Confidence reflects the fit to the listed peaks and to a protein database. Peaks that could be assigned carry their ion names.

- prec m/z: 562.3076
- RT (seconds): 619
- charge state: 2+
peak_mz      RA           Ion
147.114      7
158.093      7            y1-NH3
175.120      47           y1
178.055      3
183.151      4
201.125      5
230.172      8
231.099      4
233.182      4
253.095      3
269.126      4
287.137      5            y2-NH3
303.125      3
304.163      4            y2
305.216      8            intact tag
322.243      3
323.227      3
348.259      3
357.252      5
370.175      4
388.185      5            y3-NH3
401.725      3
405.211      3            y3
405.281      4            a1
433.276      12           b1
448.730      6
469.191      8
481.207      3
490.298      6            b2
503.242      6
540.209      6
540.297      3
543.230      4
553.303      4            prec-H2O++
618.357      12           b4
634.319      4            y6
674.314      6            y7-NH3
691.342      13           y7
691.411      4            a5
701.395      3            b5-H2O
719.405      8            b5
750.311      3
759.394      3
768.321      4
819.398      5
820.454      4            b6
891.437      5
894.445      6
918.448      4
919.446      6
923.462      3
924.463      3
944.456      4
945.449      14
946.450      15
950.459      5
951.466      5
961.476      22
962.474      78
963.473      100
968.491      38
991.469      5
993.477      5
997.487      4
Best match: [TMTpro]-QGAGTTER
Assignment confidence: almost certain, 99%
Modified residues: a TMTpro tag on the N-terminus
Calculated monoisotopic mass: 1122.5954 Da
Precursor mass error: +4.7 ppm
Matched intensity: 27%
Backbone bonds with an ion: 6 of 7
Protein: SH3 domain-containing kinase-binding protein 1 (Sh3kbp1, Q8R550)
Protein positions: 394-401
Protein's organism: Mus musculus
Observed mass: 1122.601 Da
Order taken from the database: A3-G4

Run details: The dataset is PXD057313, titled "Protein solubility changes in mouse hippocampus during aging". Organism: Mus musculus. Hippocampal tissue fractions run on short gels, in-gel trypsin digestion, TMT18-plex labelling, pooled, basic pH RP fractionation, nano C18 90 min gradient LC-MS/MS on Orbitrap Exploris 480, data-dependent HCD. Sample conditions: run type: fraction series; material: hippocampus; fraction: 20. The proteins underwent trypsin digestion. Instrument = Orbitrap Exploris 480; fragmentation = HCD.